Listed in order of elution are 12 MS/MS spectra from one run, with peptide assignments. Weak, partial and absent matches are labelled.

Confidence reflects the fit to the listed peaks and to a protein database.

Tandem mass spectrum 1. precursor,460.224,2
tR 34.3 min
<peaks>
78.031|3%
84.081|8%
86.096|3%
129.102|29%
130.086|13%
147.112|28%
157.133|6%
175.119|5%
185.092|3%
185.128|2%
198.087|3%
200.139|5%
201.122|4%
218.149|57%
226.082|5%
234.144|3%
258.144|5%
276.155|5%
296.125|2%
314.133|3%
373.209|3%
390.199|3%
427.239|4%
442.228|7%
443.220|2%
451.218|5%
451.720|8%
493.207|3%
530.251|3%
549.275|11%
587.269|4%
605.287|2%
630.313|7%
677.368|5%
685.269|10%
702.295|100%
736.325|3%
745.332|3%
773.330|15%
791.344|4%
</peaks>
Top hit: RGNVCGDAK (very likely)
Fragment matches:
<peaks>
78.031|3% (none)
84.081|8% (immonium K-NH3)
86.096|3% (none)
129.102|29% (y1-H2O)
130.086|13% (y1-NH3)
147.112|28% (y1)
157.133|6% (none)
175.119|5% (none)
185.092|3% (none)
185.128|2% (none)
198.087|3% (none)
200.139|5% (y2-H2O)
201.122|4% (y2-NH3)
218.149|57% (y2)
226.082|5% (none)
234.144|3% (none)
258.144|5% (none)
276.155|5% (none)
296.125|2% (none)
314.133|3% (none)
373.209|3% (none)
390.199|3% (y4)
427.239|4% (b4)
442.228|7% (none)
443.220|2% (none)
451.218|5% (parent-H2O²⁺)
451.720|8% (none)
493.207|3% (y5)
530.251|3% (b5)
549.275|11% (none)
587.269|4% (b6)
605.287|2% (none)
630.313|7% (none)
677.368|5% (none)
685.269|10% (b7-NH3)
702.295|100% (b7)
736.325|3% (none)
745.332|3% (y8-H2O)
773.330|15% (b8)
791.344|4% (none)
</peaks>

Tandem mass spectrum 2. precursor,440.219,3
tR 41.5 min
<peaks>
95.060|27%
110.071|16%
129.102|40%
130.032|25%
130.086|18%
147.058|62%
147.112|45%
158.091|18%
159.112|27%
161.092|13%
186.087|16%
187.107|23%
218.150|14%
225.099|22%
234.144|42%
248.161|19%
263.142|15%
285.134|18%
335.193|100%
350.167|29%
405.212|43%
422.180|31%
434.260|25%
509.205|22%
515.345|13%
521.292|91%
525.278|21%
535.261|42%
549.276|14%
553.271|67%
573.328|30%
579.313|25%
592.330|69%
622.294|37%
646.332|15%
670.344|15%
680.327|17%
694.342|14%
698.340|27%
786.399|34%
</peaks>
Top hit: ISHGSAC[+71.0371]ASVTSK (very likely)
Fragment matches:
<peaks>
95.060|27% (none)
110.071|16% (immonium H)
129.102|40% (y1-H2O)
130.032|25% (none)
130.086|18% (y1-NH3)
147.058|62% (none)
147.112|45% (y1)
158.091|18% (none)
159.112|27% (SV-CO internal)
161.092|13% (none)
186.087|16% (none)
187.107|23% (SV internal)
218.150|14% (none)
225.099|22% (SH internal)
234.144|42% (y2)
248.161|19% (none)
263.142|15% (none)
285.134|18% (none)
335.193|100% (y3)
350.167|29% (none)
405.212|43% (none)
422.180|31% (none)
434.260|25% (y4)
509.205|22% (none)
515.345|13% (none)
521.292|91% (y5)
525.278|21% (a6)
535.261|42% (b6-H2O)
549.276|14% (none)
553.271|67% (b6)
573.328|30% (none)
579.313|25% (none)
592.330|69% (y6)
622.294|37% (none)
646.332|15% (none)
670.344|15% (none)
680.327|17% (none)
694.342|14% (none)
698.340|27% (none)
786.399|34% (none)
</peaks>

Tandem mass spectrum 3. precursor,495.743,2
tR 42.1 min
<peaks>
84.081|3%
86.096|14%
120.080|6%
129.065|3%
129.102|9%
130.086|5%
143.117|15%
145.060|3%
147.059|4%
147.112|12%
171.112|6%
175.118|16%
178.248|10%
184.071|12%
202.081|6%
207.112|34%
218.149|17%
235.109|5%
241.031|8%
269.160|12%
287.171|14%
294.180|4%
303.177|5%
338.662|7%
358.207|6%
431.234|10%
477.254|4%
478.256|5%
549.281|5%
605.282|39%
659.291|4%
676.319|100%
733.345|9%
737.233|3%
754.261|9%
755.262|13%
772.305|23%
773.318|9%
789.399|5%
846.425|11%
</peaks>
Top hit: GSGIAC[+71.0371]QQR (very likely)
Fragment matches:
<peaks>
84.081|3% (none)
86.096|14% (immonium L/I)
120.080|6% (none)
129.065|3% (none)
129.102|9% (none)
130.086|5% (none)
143.117|15% (GI-CO internal)
145.060|3% (b2)
147.059|4% (none)
147.112|12% (none)
171.112|6% (GI internal)
175.118|16% (y1)
178.248|10% (none)
184.071|12% (b3-H2O)
202.081|6% (b3)
207.112|34% (none)
218.149|17% (none)
235.109|5% (none)
241.031|8% (none)
269.160|12% (none)
287.171|14% (none)
294.180|4% (none)
303.177|5% (y2)
338.662|7% (y5²⁺)
358.207|6% (none)
431.234|10% (y3)
477.254|4% (none)
478.256|5% (none)
549.281|5% (none)
605.282|39% (y4)
659.291|4% (y5-NH3)
676.319|100% (y5)
733.345|9% (none)
737.233|3% (none)
754.261|9% (none)
755.262|13% (none)
772.305|23% (none)
773.318|9% (none)
789.399|5% (y6)
846.425|11% (y7)
</peaks>

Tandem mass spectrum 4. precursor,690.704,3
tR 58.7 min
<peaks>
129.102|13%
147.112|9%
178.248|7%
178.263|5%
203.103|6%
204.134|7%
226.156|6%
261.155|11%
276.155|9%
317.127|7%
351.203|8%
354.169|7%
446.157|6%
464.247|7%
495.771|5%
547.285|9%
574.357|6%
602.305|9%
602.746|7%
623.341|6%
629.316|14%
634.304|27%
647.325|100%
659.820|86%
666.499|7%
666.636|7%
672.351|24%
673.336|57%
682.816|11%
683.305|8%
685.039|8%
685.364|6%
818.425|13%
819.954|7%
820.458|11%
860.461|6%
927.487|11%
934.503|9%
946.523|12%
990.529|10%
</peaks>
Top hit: TTTQHASKPKPNSELVFGK (very likely)
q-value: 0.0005
Fragment matches:
<peaks>
129.102|13% (y1-H2O)
147.112|9% (y1)
178.248|7% (none)
178.263|5% (none)
203.103|6% (b2)
204.134|7% (y2)
226.156|6% (none)
261.155|11% (none)
276.155|9% (a3)
317.127|7% (none)
351.203|8% (y3)
354.169|7% (none)
446.157|6% (none)
464.247|7% (none)
495.771|5% (y9²⁺)
547.285|9% (none)
574.357|6% (none)
602.305|9% (none)
602.746|7% (none)
623.341|6% (y17³⁺)
629.316|14% (none)
634.304|27% (none)
647.325|100% (none)
659.820|86% (none)
666.499|7% (none)
666.636|7% (none)
672.351|24% (none)
673.336|57% (none)
682.816|11% (none)
683.305|8% (none)
685.039|8% (parent-NH3³⁺)
685.364|6% (none)
818.425|13% (none)
819.954|7% (y15²⁺)
820.458|11% (y15²⁺ iso1)
860.461|6% (b16²⁺)
927.487|11% (none)
934.503|9% (y17²⁺)
946.523|12% (none)
990.529|10% (y9)
</peaks>

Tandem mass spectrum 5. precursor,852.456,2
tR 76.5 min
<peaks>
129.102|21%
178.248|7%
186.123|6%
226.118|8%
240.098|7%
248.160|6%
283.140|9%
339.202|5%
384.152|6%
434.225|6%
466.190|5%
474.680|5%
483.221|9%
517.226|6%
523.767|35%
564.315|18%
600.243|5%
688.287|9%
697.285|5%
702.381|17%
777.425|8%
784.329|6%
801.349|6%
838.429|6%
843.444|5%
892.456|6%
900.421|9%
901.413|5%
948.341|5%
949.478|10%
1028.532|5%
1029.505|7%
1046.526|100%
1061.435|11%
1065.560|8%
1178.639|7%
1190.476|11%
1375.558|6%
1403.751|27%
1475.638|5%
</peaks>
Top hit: DGKPQIQVEFKGETK (very likely)
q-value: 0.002
Fragment matches:
<peaks>
129.102|21% (y1-H2O)
178.248|7% (none)
186.123|6% (none)
226.118|8% (none)
240.098|7% (none)
248.160|6% (y2)
283.140|9% (b3-H2O)
339.202|5% (PQI internal)
384.152|6% (none)
434.225|6% (y4)
466.190|5% (none)
474.680|5% (none)
483.221|9% (none)
517.226|6% (none)
523.767|35% (none)
564.315|18% (none)
600.243|5% (none)
688.287|9% (none)
697.285|5% (none)
702.381|17% (y12²⁺)
777.425|8% (none)
784.329|6% (none)
801.349|6% (none)
838.429|6% (y7)
843.444|5% (parent-H2O²⁺)
892.456|6% (none)
900.421|9% (none)
901.413|5% (none)
948.341|5% (none)
949.478|10% (none)
1028.532|5% (none)
1029.505|7% (none)
1046.526|100% (none)
1061.435|11% (none)
1065.560|8% (y9)
1178.639|7% (y10)
1190.476|11% (none)
1375.558|6% (none)
1403.751|27% (y12)
1475.638|5% (none)
</peaks>

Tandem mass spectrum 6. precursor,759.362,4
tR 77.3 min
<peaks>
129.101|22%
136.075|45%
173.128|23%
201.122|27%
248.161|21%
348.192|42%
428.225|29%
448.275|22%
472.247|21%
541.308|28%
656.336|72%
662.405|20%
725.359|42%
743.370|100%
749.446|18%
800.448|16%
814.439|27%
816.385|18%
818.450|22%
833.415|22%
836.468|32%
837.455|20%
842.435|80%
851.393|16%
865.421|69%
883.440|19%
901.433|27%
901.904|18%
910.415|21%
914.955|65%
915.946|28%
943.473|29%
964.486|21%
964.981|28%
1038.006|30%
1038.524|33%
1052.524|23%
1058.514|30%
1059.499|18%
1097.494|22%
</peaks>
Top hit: RDGVLDSVTDQDSKDSTYS[Dehydrated]M[Oxidation]SSTLSLTK (toss-up); alternatively RDGVLDSVTDQDSKDSTYSM[Oxidation]S[Dehydrated]STLSLTK (long shot); alternatively RDGVLDSVTDQDSKDSTYSM[Oxidation]SS[Dehydrated]TLSLTK (long shot)
Fragment matches (first sequence):
<peaks>
129.101|22% (y1-H2O)
136.075|45% (immonium Y)
173.128|23% (VT-CO internal)
201.122|27% (VT internal)
248.161|21% (y2)
348.192|42% (none)
428.225|29% (b4)
448.275|22% (y4)
472.247|21% (b9²⁺)
541.308|28% (b5)
656.336|72% (b6)
662.405|20% (y6)
725.359|42% (b7-H2O)
743.370|100% (b7)
749.446|18% (y7)
800.448|16% (none)
814.439|27% (a8)
816.385|18% (b15²⁺)
818.450|22% (y8-H2O)
833.415|22% (none)
836.468|32% (y8)
837.455|20% (none)
842.435|80% (b8)
851.393|16% (b16-NH3²⁺)
865.421|69% (none)
883.440|19% (none)
901.433|27% (none)
901.904|18% (b17-NH3²⁺)
910.415|21% (b17²⁺)
914.955|65% (none)
915.946|28% (none)
943.473|29% (b9)
964.486|21% (none)
964.981|28% (none)
1038.006|30% (none)
1038.524|33% (none)
1052.524|23% (y10)
1058.514|30% (b10)
1059.499|18% (none)
1097.494|22% (none)
</peaks>

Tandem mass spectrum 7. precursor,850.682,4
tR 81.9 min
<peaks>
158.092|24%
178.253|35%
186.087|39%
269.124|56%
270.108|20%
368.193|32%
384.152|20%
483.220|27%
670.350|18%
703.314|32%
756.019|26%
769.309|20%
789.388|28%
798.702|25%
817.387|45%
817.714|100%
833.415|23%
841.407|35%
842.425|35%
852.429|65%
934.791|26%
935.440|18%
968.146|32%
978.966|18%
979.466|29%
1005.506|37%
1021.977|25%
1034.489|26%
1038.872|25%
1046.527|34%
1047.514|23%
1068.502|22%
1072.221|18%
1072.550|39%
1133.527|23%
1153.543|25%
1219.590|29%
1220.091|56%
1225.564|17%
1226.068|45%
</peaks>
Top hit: NATVIVLNHPGQISAGYSPVLDC[+71.0371]HTAHIAC[+71.0371]R (very likely)
Fragment matches:
<peaks>
158.092|24% (a2)
178.253|35% (none)
186.087|39% (b2)
269.124|56% (b3-H2O)
270.108|20% (b3-NH3)
368.193|32% (b4-H2O)
384.152|20% (none)
483.220|27% (none)
670.350|18% (y5)
703.314|32% (none)
756.019|26% (none)
769.309|20% (none)
789.388|28% (y13²⁺)
798.702|25% (none)
817.387|45% (none)
817.714|100% (none)
833.415|23% (none)
841.407|35% (none)
842.425|35% (y7)
852.429|65% (none)
934.791|26% (y25³⁺)
935.440|18% (none)
968.146|32% (none)
978.966|18% (none)
979.466|29% (none)
1005.506|37% (y27³⁺)
1021.977|25% (y18²⁺)
1034.489|26% (none)
1038.872|25% (none)
1046.527|34% (none)
1047.514|23% (none)
1068.502|22% (none)
1072.221|18% (y29³⁺)
1072.550|39% (y29³⁺ iso1)
1133.527|23% (y20-H2O²⁺)
1153.543|25% (y9)
1219.590|29% (y22²⁺)
1220.091|56% (y22²⁺ iso1)
1225.564|17% (none)
1226.068|45% (none)
</peaks>

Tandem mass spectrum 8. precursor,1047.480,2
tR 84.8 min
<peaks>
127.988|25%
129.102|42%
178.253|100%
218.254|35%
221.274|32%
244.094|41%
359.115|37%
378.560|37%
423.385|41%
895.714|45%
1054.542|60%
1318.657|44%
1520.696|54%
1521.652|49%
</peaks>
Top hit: DQDSKDSTYSMSSTLSLTK (very likely)
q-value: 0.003
Fragment matches:
<peaks>
127.988|25% (none)
129.102|42% (y1-H2O)
178.253|100% (none)
218.254|35% (none)
221.274|32% (none)
244.094|41% (b2)
359.115|37% (b3)
378.560|37% (none)
423.385|41% (none)
895.714|45% (none)
1054.542|60% (y10)
1318.657|44% (y12)
1520.696|54% (y14)
1521.652|49% (none)
</peaks>

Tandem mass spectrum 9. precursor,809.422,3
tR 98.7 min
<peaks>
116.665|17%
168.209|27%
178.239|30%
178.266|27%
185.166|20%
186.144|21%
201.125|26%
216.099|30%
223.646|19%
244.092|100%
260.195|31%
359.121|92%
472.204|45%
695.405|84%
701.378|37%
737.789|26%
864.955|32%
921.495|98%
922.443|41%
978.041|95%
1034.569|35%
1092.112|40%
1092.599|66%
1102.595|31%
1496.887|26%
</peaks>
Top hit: NEDLLNLNVALDDRN[Deamidated]GQSALIK (likely)
Fragment matches:
<peaks>
116.665|17% (none)
168.209|27% (none)
178.239|30% (none)
178.266|27% (none)
185.166|20% (none)
186.144|21% (none)
201.125|26% (none)
216.099|30% (a2)
223.646|19% (none)
244.092|100% (b2)
260.195|31% (y2)
359.121|92% (b3)
472.204|45% (b4)
695.405|84% (none)
701.378|37% (y13²⁺)
737.789|26% (none)
864.955|32% (none)
921.495|98% (y17²⁺)
922.443|41% (none)
978.041|95% (y18²⁺)
1034.569|35% (y19²⁺)
1092.112|40% (none)
1092.599|66% (none)
1102.595|31% (y10)
1496.887|26% (none)
</peaks>

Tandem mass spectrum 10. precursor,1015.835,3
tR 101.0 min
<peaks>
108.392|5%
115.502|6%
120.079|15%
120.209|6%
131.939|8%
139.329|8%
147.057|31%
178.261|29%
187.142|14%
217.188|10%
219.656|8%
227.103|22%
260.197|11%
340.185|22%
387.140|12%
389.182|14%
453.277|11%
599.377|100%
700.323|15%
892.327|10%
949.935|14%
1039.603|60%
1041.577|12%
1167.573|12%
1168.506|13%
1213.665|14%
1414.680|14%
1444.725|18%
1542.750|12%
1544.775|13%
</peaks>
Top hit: TIC[+71.0371]PDVENSQFVVQSNC[+71.0371]PETIPEILK (very likely)
Fragment matches:
<peaks>
108.392|5% (none)
115.502|6% (none)
120.079|15% (immonium F)
120.209|6% (none)
131.939|8% (none)
139.329|8% (none)
147.057|31% (none)
178.261|29% (none)
187.142|14% (y3²⁺)
217.188|10% (none)
219.656|8% (none)
227.103|22% (PE internal)
260.197|11% (y2)
340.185|22% (IPE internal)
387.140|12% (none)
389.182|14% (b3)
453.277|11% (none)
599.377|100% (y5)
700.323|15% (b6)
892.327|10% (none)
949.935|14% (none)
1039.603|60% (y9)
1041.577|12% (none)
1167.573|12% (none)
1168.506|13% (none)
1213.665|14% (y10)
1414.680|14% (none)
1444.725|18% (none)
1542.750|12% (none)
1544.775|13% (none)
</peaks>

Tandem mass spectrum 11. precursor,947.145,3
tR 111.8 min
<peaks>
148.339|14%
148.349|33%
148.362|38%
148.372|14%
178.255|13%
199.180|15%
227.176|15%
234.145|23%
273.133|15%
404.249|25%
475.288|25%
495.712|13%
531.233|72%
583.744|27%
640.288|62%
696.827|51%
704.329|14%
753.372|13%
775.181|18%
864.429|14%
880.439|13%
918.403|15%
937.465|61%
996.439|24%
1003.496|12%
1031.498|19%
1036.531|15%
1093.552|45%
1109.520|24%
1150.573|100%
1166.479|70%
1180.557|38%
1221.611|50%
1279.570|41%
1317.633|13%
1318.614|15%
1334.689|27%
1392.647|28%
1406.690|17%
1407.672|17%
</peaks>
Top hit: M[+15.9949]ITGTSQADC[+71.0371]AILIIAGGVGEFEAGISK (very likely)
Fragment matches:
<peaks>
148.339|14% (none)
148.349|33% (none)
148.362|38% (none)
148.372|14% (none)
178.255|13% (none)
199.180|15% (IL-CO internal)
227.176|15% (IL internal)
234.145|23% (y2)
273.133|15% (none)
404.249|25% (y4)
475.288|25% (y5)
495.712|13% (none)
531.233|72% (none)
583.744|27% (none)
640.288|62% (none)
696.827|51% (none)
704.329|14% (none)
753.372|13% (none)
775.181|18% (none)
864.429|14% (none)
880.439|13% (y8)
918.403|15% (none)
937.465|61% (y9)
996.439|24% (none)
1003.496|12% (none)
1031.498|19% (none)
1036.531|15% (y10)
1093.552|45% (y11)
1109.520|24% (none)
1150.573|100% (y12)
1166.479|70% (b11)
1180.557|38% (none)
1221.611|50% (y13)
1279.570|41% (b12)
1317.633|13% (none)
1318.614|15% (none)
1334.689|27% (y14)
1392.647|28% (b13)
1406.690|17% (none)
1407.672|17% (none)
</peaks>

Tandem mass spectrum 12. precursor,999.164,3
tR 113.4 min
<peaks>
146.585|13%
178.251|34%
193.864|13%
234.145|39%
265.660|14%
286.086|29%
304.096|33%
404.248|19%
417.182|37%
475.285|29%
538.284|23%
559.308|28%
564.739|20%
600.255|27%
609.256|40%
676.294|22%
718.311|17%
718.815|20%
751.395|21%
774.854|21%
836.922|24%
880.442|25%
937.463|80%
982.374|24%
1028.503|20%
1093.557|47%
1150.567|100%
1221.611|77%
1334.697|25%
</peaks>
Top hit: [+42.0106]-NM[+15.9949]ITGTSQADC[+71.0371]AILIIAGGVGEFEAGISK (toss-up)
Fragment matches:
<peaks>
146.585|13% (none)
178.251|34% (none)
193.864|13% (none)
234.145|39% (y2)
265.660|14% (none)
286.086|29% (b2-H2O)
304.096|33% (b2)
404.248|19% (y4)
417.182|37% (b3)
475.285|29% (y5)
538.284|23% (y11-H2O²⁺)
559.308|28% (none)
564.739|20% (none)
600.255|27% (none)
609.256|40% (none)
676.294|22% (b6)
718.311|17% (none)
718.815|20% (none)
751.395|21% (y7)
774.854|21% (none)
836.922|24% (none)
880.442|25% (y8)
937.463|80% (y9)
982.374|24% (none)
1028.503|20% (none)
1093.557|47% (y11)
1150.567|100% (y12)
1221.611|77% (y13)
1334.697|25% (y14)
</peaks>

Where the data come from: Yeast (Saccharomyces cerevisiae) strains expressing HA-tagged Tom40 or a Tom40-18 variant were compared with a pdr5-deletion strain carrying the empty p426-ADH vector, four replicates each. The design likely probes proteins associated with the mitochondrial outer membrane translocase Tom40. Sample conditions: organism: Saccharomyces cerevisiae. Protease for the digest: trypsin. MS2 fragmentation method: HCD.